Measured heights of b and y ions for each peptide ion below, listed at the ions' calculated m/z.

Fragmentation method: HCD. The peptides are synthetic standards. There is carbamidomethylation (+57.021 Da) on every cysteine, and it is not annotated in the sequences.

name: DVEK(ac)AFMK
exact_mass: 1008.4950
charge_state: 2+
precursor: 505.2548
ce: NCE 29
peak_list:
  - [147.113, 0.190, "y1"]
  - [215.103, 0.290, "b2"]
  - [278.153, 0.120, "y2"]
  - [344.145, 0.020, "b3"]
  - [398.207, 0.050, "y6²⁺"]
  - [425.222, 0.140, "y3"]
  - [447.741, 0.040, "y7²⁺"]
  - [496.259, 0.220, "y4"]
  - [514.251, 0.020, "b4"]
  - [585.288, 0.030, "b5"]
  - [666.364, 0.320, "y5"]
  - [795.407, 1.000, "y6"]

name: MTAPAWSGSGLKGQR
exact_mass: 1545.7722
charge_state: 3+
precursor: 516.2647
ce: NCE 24
peak_list:
  - [233.095, 0.110, "b2"]
  - [304.133, 0.030, "b3"]
  - [360.199, 0.010, "y3"]
  - [445.246, 0.030, "y9²⁺"]
  - [538.286, 0.080, "y10²⁺"]
  - [573.804, 0.080, "y11²⁺"]
  - [622.331, 1.000, "y12²⁺"]
  - [657.849, 0.590, "y13²⁺"]
  - [708.373, 0.340, "y14²⁺"]
  - [802.453, 0.020, "y8"]
  - [889.485, 0.030, "y9"]
  - [1075.564, 0.010, "y10"]

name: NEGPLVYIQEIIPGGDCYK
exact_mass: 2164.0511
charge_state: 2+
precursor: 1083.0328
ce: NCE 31
peak_list:
  - [244.093, 0.050, "b2"]
  - [301.114, 0.030, "b3"]
  - [310.176, 0.010, "y2"]
  - [398.167, 0.010, "b4"]
  - [470.207, 0.050, "y3"]
  - [511.251, 0.050, "b5"]
  - [576.274, 0.010, "y10²⁺"]
  - [585.234, 0.010, "y4"]
  - [610.320, 0.090, "b6"]
  - [642.255, 0.020, "y5"]
  - [699.277, 0.040, "y6"]
  - [773.383, 0.030, "b7"]
  - [796.329, 1.000, "y7"]
  - [886.467, 0.020, "b8"]
  - [909.413, 0.170, "y8"]
  - [1014.525, 0.020, "b9"]
  - [1022.498, 0.050, "y9"]
  - [1143.568, 0.020, "b10"]
  - [1151.540, 0.060, "y10"]
  - [1256.652, 0.020, "b11"]
  - [1279.599, 0.060, "y11"]
  - [1369.736, 0.010, "b12"]
  - [1392.683, 0.050, "y12"]
  - [1555.746, 0.090, "y13"]
  - [1654.815, 0.010, "y14"]

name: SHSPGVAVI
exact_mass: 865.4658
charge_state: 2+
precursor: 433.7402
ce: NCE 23
peak_list:
  - [132.102, 0.330, "y1"]
  - [225.098, 0.010, "b2"]
  - [231.170, 0.160, "y2"]
  - [283.140, 0.010, "b6²⁺"]
  - [302.207, 0.010, "y3"]
  - [312.130, 0.050, "b3"]
  - [318.659, 0.280, "b7²⁺"]
  - [368.193, 0.150, "b8²⁺"]
  - [565.273, 0.130, "b6"]
  - [636.310, 1.000, "b7"]
  - [735.378, 0.510, "b8"]

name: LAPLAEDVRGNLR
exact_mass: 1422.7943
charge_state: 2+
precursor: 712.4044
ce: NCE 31
peak_list:
  - [175.119, 0.390, "y1"]
  - [185.128, 0.070, "b2"]
  - [282.181, 0.120, "b3"]
  - [288.203, 0.030, "y2"]
  - [357.722, 0.550, "y6²⁺"]
  - [395.265, 0.040, "b4"]
  - [402.246, 0.020, "y3"]
  - [415.236, 0.100, "y7²⁺"]
  - [459.267, 0.090, "y4"]
  - [466.302, 0.020, "b5"]
  - [515.275, 0.050, "y9²⁺"]
  - [620.344, 1.000, "y11²⁺"]
  - [655.862, 0.200, "y12²⁺"]
  - [710.372, 0.050, "b7"]
  - [714.437, 0.210, "y6"]
  - [829.464, 0.030, "y7"]
  - [958.506, 0.030, "y8"]
  - [1029.544, 0.040, "y9"]
  - [1142.628, 0.030, "y10"]
  - [1249.690, 0.080, "b12"]

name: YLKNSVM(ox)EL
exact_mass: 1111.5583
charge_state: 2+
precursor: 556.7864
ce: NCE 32
peak_list:
  - [132.102, 0.551, "y1"]
  - [261.145, 0.184, "y2"]
  - [277.155, 0.571, "b2"]
  - [353.200, 0.082, "b6²⁺"]
  - [405.250, 0.061, "b3"]
  - [408.180, 0.694, "y3"]
  - [426.718, 0.204, "b7²⁺"]
  - [491.239, 0.082, "b8²⁺"]
  - [507.248, 0.061, "y4"]
  - [519.293, 0.204, "b4"]
  - [594.280, 0.041, "y5"]
  - [606.325, 0.224, "b5"]
  - [705.393, 0.367, "b6"]
  - [708.323, 0.041, "y6"]
  - [836.418, 1.000, "y7"]
  - [852.428, 0.265, "b7"]
  - [949.502, 0.224, "y8"]
  - [981.471, 0.163, "b8"]

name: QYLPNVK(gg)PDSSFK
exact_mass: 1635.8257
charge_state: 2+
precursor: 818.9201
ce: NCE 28
peak_list:
  - [147.113, 0.050, "y1"]
  - [292.129, 0.320, "b2"]
  - [294.181, 0.030, "y2"]
  - [381.213, 0.020, "y3"]
  - [405.213, 0.390, "b3"]
  - [468.245, 0.090, "y4"]
  - [616.817, 0.840, "y10²⁺"]
  - [673.359, 0.220, "y11²⁺"]
  - [680.325, 0.470, "y6"]
  - [715.377, 0.020, "b6"]
  - [754.891, 0.020, "y12²⁺"]
  - [922.463, 0.230, "y7"]
  - [957.515, 0.040, "b7"]
  - [1021.531, 0.110, "y8"]
  - [1135.574, 0.080, "y9"]
  - [1232.627, 1.000, "y10"]
  - [1345.711, 0.100, "y11"]

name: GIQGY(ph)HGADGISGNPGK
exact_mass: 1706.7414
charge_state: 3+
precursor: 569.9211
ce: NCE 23
peak_list:
  - [147.113, 0.010, "y1"]
  - [171.113, 0.260, "b2"]
  - [280.145, 0.030, "y6²⁺"]
  - [299.171, 0.120, "b3"]
  - [301.187, 0.120, "y3"]
  - [336.687, 0.020, "y7²⁺"]
  - [415.230, 0.010, "y4"]
  - [432.674, 0.010, "b8²⁺"]
  - [472.251, 0.110, "y5"]
  - [490.187, 0.070, "b9²⁺"]
  - [518.698, 0.060, "b10²⁺"]
  - [555.270, 0.030, "y12²⁺"]
  - [559.283, 0.580, "y6"]
  - [575.240, 0.050, "b11²⁺"]
  - [618.756, 0.030, "b12²⁺"]
  - [672.367, 0.040, "y7"]
  - [676.785, 0.050, "y13²⁺"]
  - [705.296, 1.000, "y14²⁺"]
  - [729.389, 0.100, "y8"]
  - [769.325, 0.610, "y15²⁺"]
  - [844.416, 0.050, "y9"]
  - [864.340, 0.020, "b8"]
  - [972.474, 0.020, "y11"]
  - [979.367, 0.030, "b9"]
  - [1036.388, 0.060, "b10"]
  - [1149.472, 0.020, "b11"]

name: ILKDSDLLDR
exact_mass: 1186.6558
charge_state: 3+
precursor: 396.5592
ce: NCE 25
peak_list:
  - [175.119, 0.230, "y1"]
  - [202.119, 0.080, "y3²⁺"]
  - [227.175, 0.070, "b2"]
  - [258.661, 0.050, "y4²⁺"]
  - [290.146, 0.450, "y2"]
  - [336.682, 0.090, "b6²⁺"]
  - [393.224, 0.010, "b7²⁺"]
  - [403.230, 1.000, "y3"]
  - [470.297, 0.030, "b4"]
  - [481.251, 0.680, "y8²⁺"]
  - [516.314, 0.250, "y4"]
  - [537.793, 0.800, "y9²⁺"]
  - [557.329, 0.020, "b5"]
  - [631.341, 0.040, "y5"]
  - [672.356, 0.470, "b6"]
  - [718.373, 0.120, "y6"]
  - [785.440, 0.110, "b7"]
  - [833.400, 0.470, "y7"]
  - [961.495, 0.010, "y8"]

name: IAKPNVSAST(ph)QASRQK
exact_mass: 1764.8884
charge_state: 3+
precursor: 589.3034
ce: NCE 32
peak_list:
  - [147.113, 0.060, "y1"]
  - [185.128, 0.090, "b2"]
  - [275.171, 0.030, "y2"]
  - [295.174, 0.040, "y5²⁺"]
  - [313.223, 0.050, "b3"]
  - [355.713, 0.030, "b7²⁺"]
  - [359.204, 0.040, "y6²⁺"]
  - [391.232, 0.040, "b8²⁺"]
  - [410.276, 0.020, "b4"]
  - [431.272, 0.030, "y3"]
  - [518.305, 0.130, "y4"]
  - [528.745, 0.020, "y9²⁺"]
  - [572.261, 0.030, "y10²⁺"]
  - [621.796, 0.070, "y11²⁺"]
  - [623.388, 0.050, "b6"]
  - [710.420, 0.020, "b7"]
  - [717.400, 0.110, "y6"]
  - [727.343, 1.000, "y13²⁺"]
  - [781.457, 0.100, "b8"]
  - [791.391, 0.140, "y14²⁺"]
  - [826.909, 0.140, "y15²⁺"]
  - [868.489, 0.030, "b9"]
  - [985.446, 0.020, "y8"]
  - [1049.503, 0.030, "b10"]
  - [1056.483, 0.030, "y9"]
  - [1143.515, 0.050, "y10"]

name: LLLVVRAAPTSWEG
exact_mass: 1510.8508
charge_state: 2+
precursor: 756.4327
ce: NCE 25
peak_list:
  - [205.082, 0.090, "y2"]
  - [227.175, 0.190, "b2"]
  - [340.259, 0.090, "b3"]
  - [391.161, 0.100, "y3"]
  - [439.328, 0.080, "b4"]
  - [654.395, 0.060, "b12²⁺"]
  - [676.294, 0.660, "y6"]
  - [694.497, 0.060, "b6"]
  - [718.917, 0.110, "b13²⁺"]
  - [765.535, 0.080, "b7"]
  - [836.572, 1.000, "b8"]
  - [974.469, 0.060, "y9"]
  - [1034.672, 0.130, "b10"]
  - [1073.537, 0.090, "y10"]
  - [1121.704, 0.350, "b11"]
  - [1172.606, 0.080, "y11"]
  - [1285.690, 0.090, "y12"]
  - [1307.783, 0.180, "b12"]

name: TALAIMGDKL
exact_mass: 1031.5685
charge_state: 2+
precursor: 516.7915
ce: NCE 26
peak_list:
  - [132.102, 0.180, "y1"]
  - [173.092, 0.730, "b2"]
  - [260.197, 0.150, "y2"]
  - [286.176, 0.520, "b3"]
  - [357.213, 0.430, "b4"]
  - [430.749, 0.160, "y8²⁺"]
  - [432.245, 0.330, "y4"]
  - [470.297, 0.150, "b5"]
  - [563.286, 0.650, "y5"]
  - [676.370, 0.630, "y6"]
  - [747.407, 1.000, "y7"]
  - [773.386, 0.060, "b8"]
  - [860.491, 0.970, "y8"]
  - [931.528, 0.070, "y9"]

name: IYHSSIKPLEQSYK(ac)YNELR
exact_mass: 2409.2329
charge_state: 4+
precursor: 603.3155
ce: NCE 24
peak_list:
  - [175.119, 0.050, "y1"]
  - [288.203, 0.110, "y2"]
  - [347.680, 0.090, "y5²⁺"]
  - [414.214, 0.070, "b3"]
  - [417.246, 0.150, "y3"]
  - [432.732, 0.130, "y6²⁺"]
  - [461.914, 0.030, "b12³⁺"]
  - [514.264, 0.100, "y7²⁺"]
  - [531.289, 0.550, "y4"]
  - [572.970, 0.030, "b14³⁺"]
  - [584.822, 0.030, "b10²⁺"]
  - [648.851, 0.150, "b11²⁺"]
  - [692.367, 0.380, "b12²⁺"]
  - [694.352, 1.000, "y5"]
  - [701.362, 0.060, "b6"]
  - [708.353, 0.050, "b17³⁺"]
  - [712.036, 0.050, "y17³⁺"]
  - [773.899, 0.460, "b13²⁺"]
  - [829.457, 0.060, "b7"]
  - [858.951, 0.320, "b14²⁺"]
  - [864.457, 0.280, "y6"]
  - [940.483, 0.070, "b15²⁺"]
  - [1027.521, 0.030, "y7"]
  - [1168.636, 0.020, "b10"]